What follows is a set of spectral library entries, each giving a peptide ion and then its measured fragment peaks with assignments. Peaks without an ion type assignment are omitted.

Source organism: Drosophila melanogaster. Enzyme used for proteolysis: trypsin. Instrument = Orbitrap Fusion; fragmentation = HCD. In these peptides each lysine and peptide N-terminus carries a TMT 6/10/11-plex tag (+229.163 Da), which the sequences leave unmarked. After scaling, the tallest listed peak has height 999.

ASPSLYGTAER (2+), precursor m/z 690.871
1080.532 283 = y10
1077.579 48 = b9
1062.520 29 = y10-H2O
1006.541 91 = b8
993.500 421 = y9
988.531 34 = b8-H2O
978.547 48 = a8
976.474 39 = y9-NH3
975.493 26 = y9-H2O
905.494 134 = b7
896.448 80 = y8
848.472 149 = b6
820.478 55 = a6
809.416 51 = y7
696.331 100 = y6
685.409 469 = b5
681.865 84 = precursor-H2O(2+)
679.305 41 = y6-NH3
667.398 44 = b5-H2O
657.414 185 = a5
572.324 272 = b4
554.314 66 = b4-H2O
544.329 71 = a4
533.268 102 = y5
516.242 42 = y5-NH3
476.246 32 = y4
461.239 28 = int. PSLY
459.220 25 = y4-NH3
388.239 374 = b2
385.208 26 = int. SPSL
375.198 38 = y3
370.229 31 = b2-H2O
360.244 180 = a2
358.172 79 = y3-NH3
322.140 26 = int. YGT
304.161 46 = y2
304.129 44 = int. YGT-H2O
301.207 406 = b1
298.176 47 = int. PSL
287.135 71 = y2-NH3
280.166 34 = int. PSL-H2O
273.212 290 = a1
272.124 26 = int. SPS
254.113 30 = int. SPS-H2O
230.170 999 = cleaved tag
201.087 50 = int. AE
185.092 52 = int. SP
175.119 617 = y1
173.092 41 = int. TA
167.082 26 = int. SP-H2O
158.092 98 = y1-NH3
157.109 22 = y1-H2O
136.076 192 = imm(Y)
Confidence: 99%

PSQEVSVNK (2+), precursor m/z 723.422
1119.626 43 = y8
1070.573 64 = b8
1042.580 11 = a8
1032.593 37 = y7
1015.567 17 = y7-NH3
956.529 90 = b7
938.519 46 = b7-H2O
928.535 33 = a7
904.534 84 = y6
886.525 16 = y6-H2O
857.461 182 = b6
839.450 39 = b6-H2O
829.465 24 = a6
775.491 158 = y5
770.428 202 = b5
742.432 64 = a5
714.915 141 = precursor-NH3(2+)
714.420 97 = precursor-H2O(2+)
676.422 314 = y4
671.359 369 = b4
658.412 13 = y4-H2O
643.364 115 = a4
589.389 108 = y3
542.316 138 = b3
524.305 23 = b3-H2O
514.321 76 = a3
490.320 269 = y2
473.294 36 = y2-NH3
414.256 128 = b2
396.246 12 = b2-H2O
386.261 64 = a2
376.277 206 = y1
327.224 11 = b1
258.109 11 = int. QE
230.171 999 = cleaved tag
Confidence: 99%